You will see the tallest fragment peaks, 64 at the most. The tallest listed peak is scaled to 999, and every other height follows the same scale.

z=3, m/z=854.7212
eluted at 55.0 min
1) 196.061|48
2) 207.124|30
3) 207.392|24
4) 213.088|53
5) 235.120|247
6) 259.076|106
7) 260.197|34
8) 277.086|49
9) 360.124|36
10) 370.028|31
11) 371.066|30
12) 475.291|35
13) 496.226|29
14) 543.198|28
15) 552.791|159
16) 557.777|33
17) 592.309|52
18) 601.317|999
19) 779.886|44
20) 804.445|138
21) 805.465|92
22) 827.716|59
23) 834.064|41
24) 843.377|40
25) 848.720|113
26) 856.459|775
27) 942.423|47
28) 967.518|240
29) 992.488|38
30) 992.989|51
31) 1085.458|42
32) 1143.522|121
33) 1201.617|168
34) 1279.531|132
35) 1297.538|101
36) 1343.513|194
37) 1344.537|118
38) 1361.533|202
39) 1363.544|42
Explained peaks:
207.124: int. PH-CO
213.088: b2-CH4SO+
235.120: int. PH
259.076: b2-H2O+
260.197: y2+
277.086: b2+
360.124: b3-H2O+
475.291: y4+
552.791: y9++
592.309: y10-H2O++
601.317: y10++
779.886: y13++
804.445: y7+
848.720: precursor-H2O+++
967.518: y8+
992.488: y17++
992.989: y17++ isotope
1143.522: y20++
1201.617: y10+
1297.538: b12-CH4SO+
1343.513: b12-H2O+
1361.533: b12+
Proposed peptides: {"EM(ox)TNSSSNHLEDPHYSELTNLK": 0.90}
Precursor error: +3.0 ppm
Share of listed intensity explained: 67%
Protein match: BCL-6 corepressor (BCOR, Q6W2J9)
Species: Homo sapiens
Measured neutral mass: 2561.142 Da
Order taken from the database: E1-M2, T3-S5, S6-H9, L10-D12, S16-L18, T19-N20, L21-K22

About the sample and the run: Derived from Homo sapiens. Conditions of this sample: treatment: SP1 motif DNA; method: label-free; reduction/alkylation: TCEP and MMTS. Cleavage enzyme: trypsin. Acquired with HCD fragmentation.